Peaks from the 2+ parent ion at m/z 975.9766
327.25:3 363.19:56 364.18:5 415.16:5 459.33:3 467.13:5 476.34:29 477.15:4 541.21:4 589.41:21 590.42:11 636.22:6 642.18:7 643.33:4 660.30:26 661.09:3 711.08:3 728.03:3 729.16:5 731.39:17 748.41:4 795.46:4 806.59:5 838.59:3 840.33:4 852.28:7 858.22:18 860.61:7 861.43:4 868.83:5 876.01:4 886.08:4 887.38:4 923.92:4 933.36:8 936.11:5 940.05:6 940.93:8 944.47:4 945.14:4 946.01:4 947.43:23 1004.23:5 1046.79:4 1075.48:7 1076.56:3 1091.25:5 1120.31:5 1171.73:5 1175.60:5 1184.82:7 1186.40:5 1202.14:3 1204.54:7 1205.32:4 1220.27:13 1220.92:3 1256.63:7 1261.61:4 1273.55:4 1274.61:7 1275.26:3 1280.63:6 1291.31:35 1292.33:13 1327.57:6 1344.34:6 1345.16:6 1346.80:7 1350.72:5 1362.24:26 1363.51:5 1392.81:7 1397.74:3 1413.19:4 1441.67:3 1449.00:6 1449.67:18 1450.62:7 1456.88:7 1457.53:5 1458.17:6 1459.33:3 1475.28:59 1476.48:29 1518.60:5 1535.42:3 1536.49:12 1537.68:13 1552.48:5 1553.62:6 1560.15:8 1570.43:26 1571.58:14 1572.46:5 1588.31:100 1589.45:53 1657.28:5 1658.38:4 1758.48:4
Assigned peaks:
y3 +STR	363.19
y4 +I	476.34
y5 +L	589.41
y7 +AA	731.39
y9 +SE	947.43
y10 +Q	1075.48
y11 +E	1204.54
y14 +GTS	1449.67
y15 +S	1536.49
b4	415.16
b10	1004.23
b11 +S	1091.25
b12 +E	1220.27
b14 +AA	1362.24
b15 +L	1475.28
b16 +I	1588.31
y15-H2O	1518.60
b6-H2O	541.21
b8-H2O	729.16
b9-H2O	858.22
b15-H2O	1457.53
y6 or b7	660.30
b13 or y12	1291.31
y3 isotope	364.18
y4 isotope	477.15
y10 isotope	1076.56
y14 isotope	1450.62
b15 isotope	1476.48
y15 isotope	1537.68
b16 isotope	1589.45
Putative peptide: [+57.0215]-ATNASGTSEQSEAALISTR, probability 0.70 / something else, probability 0.30

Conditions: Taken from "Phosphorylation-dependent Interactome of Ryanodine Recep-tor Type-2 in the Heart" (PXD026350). The analysed material came from Mus musculus. Recorded for this sample: material: heart ventricle lysate. The enzyme used for digestion was trypsin. Run on LTQ Orbitrap Discovery, fragmented with CID. The fragment scans are low resolution (about ±0.5 m/z).